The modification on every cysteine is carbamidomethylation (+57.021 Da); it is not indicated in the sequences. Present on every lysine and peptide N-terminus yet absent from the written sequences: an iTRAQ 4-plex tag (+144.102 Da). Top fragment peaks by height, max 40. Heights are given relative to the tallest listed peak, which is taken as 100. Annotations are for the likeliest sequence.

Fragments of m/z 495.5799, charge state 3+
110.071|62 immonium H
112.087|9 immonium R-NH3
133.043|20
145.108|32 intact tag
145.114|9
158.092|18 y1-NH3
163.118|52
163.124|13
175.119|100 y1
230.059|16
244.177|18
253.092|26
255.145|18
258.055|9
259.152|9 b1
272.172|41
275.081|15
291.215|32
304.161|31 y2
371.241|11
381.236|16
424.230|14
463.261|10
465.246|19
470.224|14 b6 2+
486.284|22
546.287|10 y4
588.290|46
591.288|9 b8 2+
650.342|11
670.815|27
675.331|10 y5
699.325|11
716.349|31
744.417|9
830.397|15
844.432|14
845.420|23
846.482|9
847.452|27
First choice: NHREEELEER (confidence 99%)
Modifications: only the fixed ones
Share of listed intensity explained: 34%
Bond coverage: 5 of 9
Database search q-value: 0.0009
From protein: Polyunsaturated fatty acid lipoxygenase ALOX15 (Alox15, P39654)
Residues: 127-136
Taxon: Mus musculus
Neutral mass: 1483.718 Da

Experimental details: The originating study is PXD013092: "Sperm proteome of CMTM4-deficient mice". The sample analysed here came from Mus musculus. Conditions of this sample: material: sperm; itraq mix: Cmtm4 knockout and wild type. Peptides were produced with trypsin as the protease. Spectra from Q Exactive.